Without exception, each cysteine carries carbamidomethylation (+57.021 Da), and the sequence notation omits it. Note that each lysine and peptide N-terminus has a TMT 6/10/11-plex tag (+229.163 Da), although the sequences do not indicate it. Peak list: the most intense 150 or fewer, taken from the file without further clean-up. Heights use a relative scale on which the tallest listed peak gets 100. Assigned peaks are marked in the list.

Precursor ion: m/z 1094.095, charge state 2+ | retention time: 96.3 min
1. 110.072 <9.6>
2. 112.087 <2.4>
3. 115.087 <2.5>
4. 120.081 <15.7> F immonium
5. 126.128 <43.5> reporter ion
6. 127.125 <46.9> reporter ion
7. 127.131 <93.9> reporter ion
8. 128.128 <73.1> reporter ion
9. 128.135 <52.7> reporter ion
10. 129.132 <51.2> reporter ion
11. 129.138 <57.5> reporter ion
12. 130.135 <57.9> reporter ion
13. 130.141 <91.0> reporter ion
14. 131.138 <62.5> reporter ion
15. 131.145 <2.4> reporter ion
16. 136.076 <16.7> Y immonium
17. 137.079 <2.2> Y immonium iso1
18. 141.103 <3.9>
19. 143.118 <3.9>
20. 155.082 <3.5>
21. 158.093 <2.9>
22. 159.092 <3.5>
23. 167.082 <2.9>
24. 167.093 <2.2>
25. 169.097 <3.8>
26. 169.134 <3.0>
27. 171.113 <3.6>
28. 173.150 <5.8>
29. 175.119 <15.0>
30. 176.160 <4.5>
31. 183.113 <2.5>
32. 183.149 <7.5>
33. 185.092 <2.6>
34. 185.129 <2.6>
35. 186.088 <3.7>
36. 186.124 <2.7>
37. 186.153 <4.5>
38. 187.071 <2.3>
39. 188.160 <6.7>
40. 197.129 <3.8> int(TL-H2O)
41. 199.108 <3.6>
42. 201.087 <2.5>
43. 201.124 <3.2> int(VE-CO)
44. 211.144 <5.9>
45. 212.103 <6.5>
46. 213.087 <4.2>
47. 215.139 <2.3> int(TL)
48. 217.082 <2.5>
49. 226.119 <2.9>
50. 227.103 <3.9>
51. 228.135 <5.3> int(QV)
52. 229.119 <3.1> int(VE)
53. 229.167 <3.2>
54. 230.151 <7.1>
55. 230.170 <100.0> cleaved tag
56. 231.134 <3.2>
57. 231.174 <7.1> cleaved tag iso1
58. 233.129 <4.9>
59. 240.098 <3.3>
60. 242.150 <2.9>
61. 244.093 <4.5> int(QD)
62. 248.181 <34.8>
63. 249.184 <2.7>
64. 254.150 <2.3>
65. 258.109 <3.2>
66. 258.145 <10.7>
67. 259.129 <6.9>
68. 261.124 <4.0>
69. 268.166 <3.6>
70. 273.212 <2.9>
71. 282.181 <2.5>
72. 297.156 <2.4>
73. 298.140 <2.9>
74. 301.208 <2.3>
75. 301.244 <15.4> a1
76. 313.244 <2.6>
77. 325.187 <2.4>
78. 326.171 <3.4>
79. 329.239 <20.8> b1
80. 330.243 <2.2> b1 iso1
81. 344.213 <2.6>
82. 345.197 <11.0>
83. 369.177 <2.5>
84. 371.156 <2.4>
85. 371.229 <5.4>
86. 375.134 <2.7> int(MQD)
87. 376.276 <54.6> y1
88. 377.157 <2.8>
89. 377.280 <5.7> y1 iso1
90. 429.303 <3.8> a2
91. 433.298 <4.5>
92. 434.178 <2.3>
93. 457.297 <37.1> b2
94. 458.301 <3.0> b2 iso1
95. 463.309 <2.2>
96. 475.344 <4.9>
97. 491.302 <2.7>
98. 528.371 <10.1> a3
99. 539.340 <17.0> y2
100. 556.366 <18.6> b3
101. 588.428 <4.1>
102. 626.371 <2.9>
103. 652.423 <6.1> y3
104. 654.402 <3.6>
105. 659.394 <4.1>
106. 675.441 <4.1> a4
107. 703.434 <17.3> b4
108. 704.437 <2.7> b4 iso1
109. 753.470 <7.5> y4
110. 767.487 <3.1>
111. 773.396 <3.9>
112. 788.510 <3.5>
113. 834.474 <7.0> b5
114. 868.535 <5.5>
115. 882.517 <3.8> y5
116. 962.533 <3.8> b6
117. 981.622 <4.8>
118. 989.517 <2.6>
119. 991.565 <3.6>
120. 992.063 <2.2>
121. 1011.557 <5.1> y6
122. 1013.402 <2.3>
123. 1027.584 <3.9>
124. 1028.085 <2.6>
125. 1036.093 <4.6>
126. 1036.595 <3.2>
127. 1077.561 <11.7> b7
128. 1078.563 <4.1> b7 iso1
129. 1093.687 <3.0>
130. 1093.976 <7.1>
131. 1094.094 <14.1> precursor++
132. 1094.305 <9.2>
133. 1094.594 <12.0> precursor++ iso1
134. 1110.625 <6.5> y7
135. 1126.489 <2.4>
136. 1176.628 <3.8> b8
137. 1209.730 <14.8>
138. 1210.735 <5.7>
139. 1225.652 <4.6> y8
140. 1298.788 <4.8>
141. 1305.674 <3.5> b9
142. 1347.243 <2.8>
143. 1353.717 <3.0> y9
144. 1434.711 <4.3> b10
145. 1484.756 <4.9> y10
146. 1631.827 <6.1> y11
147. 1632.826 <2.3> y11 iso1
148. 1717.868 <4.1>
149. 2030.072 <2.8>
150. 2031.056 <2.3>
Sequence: VQVFMQDVEETLYK (prob. 99%)
PTMs: only the fixed ones
Elemental formula: C94[13C]8H161N19[15N]2O29S
Theoretical neutral mass: 2186.1699 Da
Share of listed intensity explained: 73%
Bonds covered: 13 of 13
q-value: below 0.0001
Neutral mass: 2186.175 Da
Residues the ladder does not order: none

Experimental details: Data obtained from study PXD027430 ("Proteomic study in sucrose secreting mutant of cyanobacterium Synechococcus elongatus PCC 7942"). Organism(s): Synechococcus elongatus PCC 7942 = FACHB-805. Sample details: strain: PCC 7942. The sample was digested using trypsin. Instrument | Q Exactive HF.